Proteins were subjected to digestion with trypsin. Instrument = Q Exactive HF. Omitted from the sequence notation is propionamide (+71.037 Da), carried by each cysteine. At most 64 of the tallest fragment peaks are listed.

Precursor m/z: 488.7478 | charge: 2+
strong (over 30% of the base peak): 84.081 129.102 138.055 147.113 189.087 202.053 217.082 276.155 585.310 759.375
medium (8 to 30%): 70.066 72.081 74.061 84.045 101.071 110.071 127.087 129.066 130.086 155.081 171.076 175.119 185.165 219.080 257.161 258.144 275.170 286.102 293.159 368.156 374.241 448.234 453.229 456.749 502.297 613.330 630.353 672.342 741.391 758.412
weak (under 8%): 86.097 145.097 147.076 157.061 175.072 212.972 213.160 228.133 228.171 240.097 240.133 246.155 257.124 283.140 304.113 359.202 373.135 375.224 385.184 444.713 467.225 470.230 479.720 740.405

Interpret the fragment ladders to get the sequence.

Charge 2+ and m/z 488.7478 put the neutral mass of the precursor at 975.481 Da.

For the y series, read from the C-terminus and start from water plus a proton (19.018):
y1 147.113: +128.095 = K
y2 275.170: +128.057 = Q
y3 374.241: +99.071 = V
y4 502.297: +128.056 = Q
y5 630.353: +128.056 = Q
y6 758.412: +128.059 = Q
Delta mass, final y ion to intact peptide (MH+): 218.08 = a gap that fits A + M(+15.99), or M + S (order open)

Sequence with mass gaps: [218.08]QQQVQK.

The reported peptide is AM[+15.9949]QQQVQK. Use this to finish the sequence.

- AM[+15.9949]: calculated 218.073, observed 218.08
The whole peptide comes to 975.481 Da, against 975.481 measured.

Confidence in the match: very high, 99%
Ions assigned: 72.081 V immonium; 84.045 Q-NH3 immonium; 84.081 K-NH3 immonium; 101.071 Q immonium; 129.102 y1-H2O; 130.086 y1-NH3; 147.113 y1; 155.081 b2-CH4SO; 219.080 b2; 257.161 y2-H2O; 258.144 y2-NH3; 275.170 y2; 283.140 b3-CH4SO; 374.241 y3; 385.184 int(QQQ); 444.713 y7-NH3++; 453.229 y7++; 456.749 precursor-CH4SO++; 502.297 y4; 613.330 y5-NH3; 630.353 y5; 741.391 y6-NH3; 758.412 y6
Probably co-isolated: TDSSPNQAR [z=2] - 175.119 y1; 217.082 b2; 246.155 y2; 304.113 b3; 585.310 y5; 672.342 y6; 759.375 y7